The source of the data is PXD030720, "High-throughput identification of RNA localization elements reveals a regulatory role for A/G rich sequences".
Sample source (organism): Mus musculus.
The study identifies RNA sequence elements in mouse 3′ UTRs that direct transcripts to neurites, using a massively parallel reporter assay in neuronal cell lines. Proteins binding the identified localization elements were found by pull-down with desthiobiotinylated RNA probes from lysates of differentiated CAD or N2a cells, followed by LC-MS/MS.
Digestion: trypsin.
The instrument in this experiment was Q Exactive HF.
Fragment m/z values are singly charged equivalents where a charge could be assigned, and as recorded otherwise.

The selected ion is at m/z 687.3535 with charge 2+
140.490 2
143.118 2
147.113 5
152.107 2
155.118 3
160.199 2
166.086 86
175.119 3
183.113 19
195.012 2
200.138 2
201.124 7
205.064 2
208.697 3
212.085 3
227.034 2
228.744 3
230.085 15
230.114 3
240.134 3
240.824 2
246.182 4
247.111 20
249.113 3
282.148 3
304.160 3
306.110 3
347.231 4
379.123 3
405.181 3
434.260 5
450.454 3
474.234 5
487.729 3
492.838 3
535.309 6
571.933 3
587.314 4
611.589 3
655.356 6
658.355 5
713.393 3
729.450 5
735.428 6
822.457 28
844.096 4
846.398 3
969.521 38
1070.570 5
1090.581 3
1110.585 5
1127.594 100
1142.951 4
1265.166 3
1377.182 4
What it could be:
1) VM(+15.99)GTFSTVTSTVK (prob. 0.99)
Molecular formula: C59H100N14O21S
Monoisotopic mass: 1372.6908 Da
Precursor mass error: +1.2 ppm
Backbone bonds with an ion: 10 of 12
Organism: Mus musculus
Neutral mass: 1372.692 Da
Peak annotations: 147.113 [y1] | 183.113 [b2-CH4SO] | 201.124 [TV internal] | 205.064 [M(+15.99)G internal] | 240.134 [b3-CH4SO] | 246.182 [y2] | 247.111 [b2] | 306.110 [M(+15.99)GT internal] | 347.231 [y3] | 405.181 [b4] | 434.260 [y4] | 535.309 [y5] | 655.356 [p-CH4SO++] | 735.428 [y7] | 822.457 [y8] | 969.521 [y9] | 1070.570 [y10] | 1127.594 [y11]